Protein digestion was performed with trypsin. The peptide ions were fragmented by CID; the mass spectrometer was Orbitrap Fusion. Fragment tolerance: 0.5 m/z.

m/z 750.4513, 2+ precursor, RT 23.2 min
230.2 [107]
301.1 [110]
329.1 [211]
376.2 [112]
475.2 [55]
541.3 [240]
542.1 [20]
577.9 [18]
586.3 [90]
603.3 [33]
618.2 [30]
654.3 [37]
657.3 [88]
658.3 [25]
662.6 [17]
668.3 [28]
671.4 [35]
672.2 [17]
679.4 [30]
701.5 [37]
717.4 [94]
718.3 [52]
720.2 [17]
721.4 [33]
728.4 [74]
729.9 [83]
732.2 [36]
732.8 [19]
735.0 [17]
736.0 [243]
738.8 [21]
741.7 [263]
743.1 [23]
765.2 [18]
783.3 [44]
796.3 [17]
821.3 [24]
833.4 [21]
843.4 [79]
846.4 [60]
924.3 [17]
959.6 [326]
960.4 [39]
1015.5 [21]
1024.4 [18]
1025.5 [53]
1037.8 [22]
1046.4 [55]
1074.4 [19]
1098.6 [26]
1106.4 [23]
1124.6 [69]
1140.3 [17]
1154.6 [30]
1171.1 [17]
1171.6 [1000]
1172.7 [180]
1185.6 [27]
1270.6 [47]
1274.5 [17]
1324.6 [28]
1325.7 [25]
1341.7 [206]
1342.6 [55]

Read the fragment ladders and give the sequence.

The neutral mass is 1498.888 Da for the 2+ precursor at m/z 750.4513.

Take water plus a proton (19.018) as the start and read the y series from the C-terminus:
y1 376.2: +357.2 = K(+229.16)
y2 475.2: +99.0 = V
y3 603.3: +128.1 = Q
y4 717.4: +114.1 = N
y5 846.4: +129.0 = E
y6 959.6: +113.2 = L/I
y8 1171.6: +212.0 = perhaps D + P, or L/I + V (order unknown)
MH+ minus the last y ion: 328.3 = V with the terminal +229.16

b series | from N-terminus | start H+ (1.007):
b1 329.1: +328.1 = V with the terminal +229.16
b3 541.3: +212.2 = perhaps D + P, or L/I + V (order unknown)
b4 654.3: +113.0 = L/I
b5 783.3: +129.0 = E
b7 1025.5: +242.2 = perhaps E + L/I, or N + Q (order unknown)
b8 1124.6: +99.1 = V
Step from the final b ion to the whole peptide (MH+ - H2O): 357.3 = K(+229.16)

What the steps support is [TMT6plex]-V<212.2>LENQVK[TMT6plex]; they leave the rest open. Any L could be I.

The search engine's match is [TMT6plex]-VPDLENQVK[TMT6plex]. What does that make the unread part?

PD accounts for the 212.2 gap (calc. 212.080).
Total: 1498.876 Da calculated, 1498.888 Da from the precursor.

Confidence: 0.99
Interpreted peaks:
1171.6	y8
959.6	y6
741.7	precursor-H2O^2
541.3	b3
329.1	b1
1172.7	y8 13C
376.2	y1
301.1	a1
717.4	y4
586.3	y3-NH3 or y8^2
1124.6	b8
846.4	y5
475.2	y2
1025.5	b7
718.3	y4 13C
783.3	b5
960.4	y6 13C
654.3	b4
603.3	y3
1154.6	y8-NH3
542.1	b3 13C